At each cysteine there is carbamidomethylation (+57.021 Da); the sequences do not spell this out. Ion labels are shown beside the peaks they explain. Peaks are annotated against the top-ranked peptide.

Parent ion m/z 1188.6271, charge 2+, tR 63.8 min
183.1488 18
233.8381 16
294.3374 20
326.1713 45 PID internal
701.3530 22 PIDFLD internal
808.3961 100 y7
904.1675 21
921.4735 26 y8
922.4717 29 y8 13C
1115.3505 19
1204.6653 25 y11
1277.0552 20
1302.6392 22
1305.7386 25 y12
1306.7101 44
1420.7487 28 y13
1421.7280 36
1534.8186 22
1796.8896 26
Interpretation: ELQPIDFLDTGLLLPNTSFSR (0.90)
Modified residues: none
Share of listed intensity explained: 53%
Protein's organism: Saccharomyces cerevisiae
Precursor neutral mass: 2375.240 Da
Order taken from the database: E1-L8, G11-L13, P15-R21

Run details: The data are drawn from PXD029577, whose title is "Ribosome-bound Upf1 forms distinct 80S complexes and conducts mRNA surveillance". The origin of the sample is Saccharomyces cerevisiae. The sample: method: Orbitrap Fusion Lumos, C-terminal FLAG tag dataset. Protein cleavage by trypsin.